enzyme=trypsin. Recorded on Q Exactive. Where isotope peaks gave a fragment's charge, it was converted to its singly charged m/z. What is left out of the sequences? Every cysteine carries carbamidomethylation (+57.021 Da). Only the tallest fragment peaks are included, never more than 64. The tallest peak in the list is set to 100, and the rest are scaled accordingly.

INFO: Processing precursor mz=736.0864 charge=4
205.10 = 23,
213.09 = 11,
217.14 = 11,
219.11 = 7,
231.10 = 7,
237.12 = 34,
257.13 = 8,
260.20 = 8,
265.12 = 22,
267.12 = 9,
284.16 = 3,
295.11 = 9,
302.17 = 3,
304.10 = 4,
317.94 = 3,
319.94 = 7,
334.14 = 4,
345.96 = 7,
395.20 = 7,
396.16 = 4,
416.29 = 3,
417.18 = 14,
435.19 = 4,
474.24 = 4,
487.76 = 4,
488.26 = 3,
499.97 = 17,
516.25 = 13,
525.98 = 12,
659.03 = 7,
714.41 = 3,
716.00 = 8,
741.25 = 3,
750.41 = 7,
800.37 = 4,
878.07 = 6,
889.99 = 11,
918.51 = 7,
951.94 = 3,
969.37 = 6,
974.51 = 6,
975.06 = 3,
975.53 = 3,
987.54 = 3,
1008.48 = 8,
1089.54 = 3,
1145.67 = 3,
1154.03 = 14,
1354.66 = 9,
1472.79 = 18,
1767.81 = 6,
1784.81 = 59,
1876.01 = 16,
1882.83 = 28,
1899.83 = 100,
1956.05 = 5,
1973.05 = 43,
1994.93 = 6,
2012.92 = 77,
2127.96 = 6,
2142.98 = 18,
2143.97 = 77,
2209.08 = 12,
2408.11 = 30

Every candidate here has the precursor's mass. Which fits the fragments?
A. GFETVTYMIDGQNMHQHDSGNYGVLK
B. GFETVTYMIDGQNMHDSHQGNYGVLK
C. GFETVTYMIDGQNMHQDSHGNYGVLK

C, which is GFETVTYMIDGQNMHQDSHGNYGVLK.

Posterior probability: 99%
Annotated peaks:
b2	205.10
ET-18 internal	213.09
ET internal	231.10
TY-28 internal	237.12
y2	260.20
TY internal	265.12
YM-28 internal	267.12
TVT-18 internal	284.16
YM internal	295.11
TVT internal	302.17
b3	334.14
TYM internal	396.16
y4	416.29
b4-18	417.18
b4	435.19
y9^2+	487.76
b5-18	516.25
y7	750.41
y14^2+	800.37
y9	974.51
y10	1089.54
y20^2+	1154.03
y12	1354.66
y16-17	1767.81
y16	1784.81
y17-17	1882.83
y17	1899.83
y18-18	1994.93
y18	2012.92
y19	2143.97
y21	2408.11